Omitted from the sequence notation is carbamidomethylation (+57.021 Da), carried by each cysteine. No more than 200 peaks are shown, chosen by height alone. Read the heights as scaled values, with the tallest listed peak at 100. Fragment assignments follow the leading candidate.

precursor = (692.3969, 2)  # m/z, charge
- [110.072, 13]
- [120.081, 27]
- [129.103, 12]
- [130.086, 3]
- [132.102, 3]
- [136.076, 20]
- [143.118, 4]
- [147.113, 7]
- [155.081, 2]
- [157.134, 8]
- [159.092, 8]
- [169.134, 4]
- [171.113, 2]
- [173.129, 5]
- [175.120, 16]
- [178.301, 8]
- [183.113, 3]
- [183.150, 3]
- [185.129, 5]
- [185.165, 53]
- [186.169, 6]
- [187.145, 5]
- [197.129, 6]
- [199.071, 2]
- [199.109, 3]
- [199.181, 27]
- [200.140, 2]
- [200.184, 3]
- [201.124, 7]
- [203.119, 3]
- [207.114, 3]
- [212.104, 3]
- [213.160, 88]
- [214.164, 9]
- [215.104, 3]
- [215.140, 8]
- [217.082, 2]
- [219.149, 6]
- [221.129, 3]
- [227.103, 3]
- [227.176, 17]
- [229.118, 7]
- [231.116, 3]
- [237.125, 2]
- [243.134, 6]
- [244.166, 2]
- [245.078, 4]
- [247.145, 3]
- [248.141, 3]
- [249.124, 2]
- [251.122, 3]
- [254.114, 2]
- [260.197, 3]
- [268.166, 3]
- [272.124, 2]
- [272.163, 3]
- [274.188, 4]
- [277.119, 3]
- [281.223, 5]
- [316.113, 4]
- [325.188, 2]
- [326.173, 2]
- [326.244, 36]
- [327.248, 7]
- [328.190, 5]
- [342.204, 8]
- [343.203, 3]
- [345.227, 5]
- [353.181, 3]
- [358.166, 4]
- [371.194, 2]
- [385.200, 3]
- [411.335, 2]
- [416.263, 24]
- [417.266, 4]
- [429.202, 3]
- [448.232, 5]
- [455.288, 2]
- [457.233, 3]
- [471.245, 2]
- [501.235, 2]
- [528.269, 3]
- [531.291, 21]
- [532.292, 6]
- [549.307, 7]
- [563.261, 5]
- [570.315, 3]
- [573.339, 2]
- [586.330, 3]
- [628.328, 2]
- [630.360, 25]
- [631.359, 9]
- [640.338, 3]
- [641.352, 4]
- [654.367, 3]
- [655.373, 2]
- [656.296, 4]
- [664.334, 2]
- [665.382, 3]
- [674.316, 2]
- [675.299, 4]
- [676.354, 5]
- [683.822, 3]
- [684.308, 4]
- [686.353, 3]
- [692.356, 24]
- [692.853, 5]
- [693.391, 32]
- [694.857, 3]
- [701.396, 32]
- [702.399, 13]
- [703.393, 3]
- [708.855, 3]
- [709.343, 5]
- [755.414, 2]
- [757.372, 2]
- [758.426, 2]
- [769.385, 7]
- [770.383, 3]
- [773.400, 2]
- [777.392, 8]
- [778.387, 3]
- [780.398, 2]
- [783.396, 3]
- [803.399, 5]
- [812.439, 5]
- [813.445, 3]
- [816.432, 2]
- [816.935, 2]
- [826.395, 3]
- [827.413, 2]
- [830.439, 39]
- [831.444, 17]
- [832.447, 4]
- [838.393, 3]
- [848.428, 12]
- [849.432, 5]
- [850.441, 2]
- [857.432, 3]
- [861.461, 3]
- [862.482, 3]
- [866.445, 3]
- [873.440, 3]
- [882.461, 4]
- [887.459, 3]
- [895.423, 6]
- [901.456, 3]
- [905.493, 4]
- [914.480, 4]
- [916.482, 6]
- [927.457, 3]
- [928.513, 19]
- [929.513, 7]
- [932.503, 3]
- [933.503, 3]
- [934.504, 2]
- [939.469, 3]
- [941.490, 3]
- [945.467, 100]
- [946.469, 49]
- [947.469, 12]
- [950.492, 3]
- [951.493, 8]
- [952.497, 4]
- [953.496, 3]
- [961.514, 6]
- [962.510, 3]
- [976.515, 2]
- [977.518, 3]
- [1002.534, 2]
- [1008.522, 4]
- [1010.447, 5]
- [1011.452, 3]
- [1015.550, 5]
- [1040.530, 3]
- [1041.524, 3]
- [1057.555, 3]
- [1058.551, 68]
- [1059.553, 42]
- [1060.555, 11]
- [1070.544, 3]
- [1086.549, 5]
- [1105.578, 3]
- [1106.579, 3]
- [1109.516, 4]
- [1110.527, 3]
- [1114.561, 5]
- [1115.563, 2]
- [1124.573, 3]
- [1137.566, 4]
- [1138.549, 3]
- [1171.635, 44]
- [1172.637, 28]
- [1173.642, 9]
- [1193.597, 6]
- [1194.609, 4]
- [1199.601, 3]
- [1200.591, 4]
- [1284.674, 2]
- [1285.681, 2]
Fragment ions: 175.120 (y1), 274.188 (y2), 345.227 (y3), 416.263 (y4), 531.291 (y5), 630.360 (y6), 701.396 (y7), 830.439 (y8), 945.467 (y9), 1058.551 (y10), 1171.635 (y11), 213.160 (b2), 326.244 (b3), 927.457 (y9-H2O), 665.382 (b6-H2O), 185.165 (a2), 143.118 (internal-AV-CO), 171.113 (internal-AV), 199.181 (internal-LL-CO), 201.124 (internal-LD-CO), 215.104 (internal-VD), 217.082 (internal-DE-CO), 227.176 (internal-LL), 229.118 (internal-LD), 245.078 (internal-DE), 316.113 (internal-DEA), 342.204 (internal-LLD), 429.202 (internal-LDEA), 455.288 (internal-LLLD), 471.245 (internal-LLDE), 186.169 (a2 13C), 200.184 (internal-LL-CO 13C), 214.164 (b2 13C), 327.248 (b3 13C), 417.266 (y4 13C), 532.292 (y5 13C), 631.359 (y6 13C), 702.399 (y7 13C), 831.444 (y8 13C), 832.447 (y8 13C2), 946.469 (y9 13C), 947.469 (y9 13C2), 1059.553 (y10 13C), 1060.555 (y10 13C2), 1172.637 (y11 13C), 1173.642 (y11 13C2)
Candidates, best first:
- VLLLDEAVDAAVR	0.99
Modified residues: none
Calculated monoisotopic mass: 1382.7769 Da
Precursor mass error: +1.7 ppm
Bond coverage: 11 of 12
Measured neutral mass: 1382.779 Da
Stretches of unproven order: V1-L2

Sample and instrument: The digestion used trypsin. Instrument used: Orbitrap Fusion Lumos. Fragmentation used: HCD.